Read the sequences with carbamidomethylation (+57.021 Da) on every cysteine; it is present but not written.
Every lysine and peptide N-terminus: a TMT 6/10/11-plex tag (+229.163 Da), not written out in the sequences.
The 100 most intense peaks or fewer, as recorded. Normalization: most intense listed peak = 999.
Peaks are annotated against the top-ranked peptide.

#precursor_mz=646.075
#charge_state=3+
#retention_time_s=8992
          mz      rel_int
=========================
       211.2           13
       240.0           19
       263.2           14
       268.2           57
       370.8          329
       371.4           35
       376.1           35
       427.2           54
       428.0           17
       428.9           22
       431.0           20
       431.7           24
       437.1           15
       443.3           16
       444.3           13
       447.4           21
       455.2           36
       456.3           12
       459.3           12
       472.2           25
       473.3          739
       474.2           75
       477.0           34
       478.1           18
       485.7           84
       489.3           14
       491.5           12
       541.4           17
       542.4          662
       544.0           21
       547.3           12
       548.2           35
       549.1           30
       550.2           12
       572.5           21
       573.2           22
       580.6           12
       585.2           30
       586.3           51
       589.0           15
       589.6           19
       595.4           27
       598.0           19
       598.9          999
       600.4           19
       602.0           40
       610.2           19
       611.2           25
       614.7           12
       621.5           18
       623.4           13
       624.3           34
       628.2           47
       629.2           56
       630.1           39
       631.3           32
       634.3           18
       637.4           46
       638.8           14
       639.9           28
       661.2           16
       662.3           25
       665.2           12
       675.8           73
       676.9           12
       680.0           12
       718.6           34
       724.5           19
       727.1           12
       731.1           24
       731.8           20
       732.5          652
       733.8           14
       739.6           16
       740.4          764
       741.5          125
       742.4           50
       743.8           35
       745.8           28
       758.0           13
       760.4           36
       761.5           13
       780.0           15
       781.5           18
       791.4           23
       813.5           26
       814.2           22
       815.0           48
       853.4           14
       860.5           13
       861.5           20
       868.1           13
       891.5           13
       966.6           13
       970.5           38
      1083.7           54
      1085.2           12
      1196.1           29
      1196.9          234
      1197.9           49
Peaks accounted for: 473.3 = y2 +PK; 586.3 = y3 +L; 740.4 = y5 +PG; 370.8 = y5^2+; 427.2 = y6^2+ +L; 760.4 = b5; 970.5 = b7 +PL; 485.7 = b7^2+; 1083.7 = b8 +L; 542.4 = b8^2+; 1196.9 = b9 +L; 598.9 = b9^2+; 675.8 = b11^2+ +PG; 732.5 = b12^2+ +L; 474.2 = y2 13C; 741.5 = y5 13C; 761.5 = b5 13C; 1197.9 = b9 13C
Likeliest peptide: CVLSAPLLLPGLPK
P(correct): 99%
Close rivals: -
Modified residues: only the fixed ones | Cleavages seen: 6 of 13 | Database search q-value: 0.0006 | Taxon: Paratrimastix pyriformis | Residues the ladder does not order: C1-A5, P6-L7, P10-G11, P13-K14

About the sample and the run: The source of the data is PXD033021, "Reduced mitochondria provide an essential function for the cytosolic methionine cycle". The sample originates from Paratrimastix pyriformis. Sample conditions: material: cells; tmt channels: differential centrifugation subcellular fractions (LOPIT). Protein digestion was performed with trypsin. Instrument: Orbitrap Fusion; fragmentation: CID. The fragment scans are low resolution (about ±0.5 m/z).